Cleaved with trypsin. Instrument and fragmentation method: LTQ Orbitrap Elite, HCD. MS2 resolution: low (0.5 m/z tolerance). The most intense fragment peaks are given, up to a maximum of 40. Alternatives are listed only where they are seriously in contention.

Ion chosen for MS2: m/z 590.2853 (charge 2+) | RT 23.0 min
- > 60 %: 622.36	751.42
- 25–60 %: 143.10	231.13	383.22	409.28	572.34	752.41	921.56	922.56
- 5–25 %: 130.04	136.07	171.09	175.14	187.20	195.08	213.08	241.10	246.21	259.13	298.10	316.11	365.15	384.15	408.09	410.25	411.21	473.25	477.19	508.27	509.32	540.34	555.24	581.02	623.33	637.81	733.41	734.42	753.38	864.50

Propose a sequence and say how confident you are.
{"EEGLENVYAR": "firm, 99%"}

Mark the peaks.
imm. Y: 136.07
y1: 175.14
a2: 231.13
b2-H2O: 241.10
y2: 246.21
b2: 259.13
b3-H2O: 298.10
b3: 316.11
y3: 409.28
y3 13C: 410.25
b4-H2O: 411.21
y4: 508.27
y4 13C: 509.32
b5-H2O: 540.34
y5: 622.36
y5 13C: 623.33
y6-H2O: 733.41
y6-NH3: 734.42
y6: 751.42
y6 13C: 752.41
y7: 864.50
y8: 921.56
y8 13C: 922.56

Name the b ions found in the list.
b2 and b3.

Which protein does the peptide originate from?
Tritium exchange subunit (Ccel_1188, B8I045, Ruminiclostridium cellulolyticum), residues 261 to 270.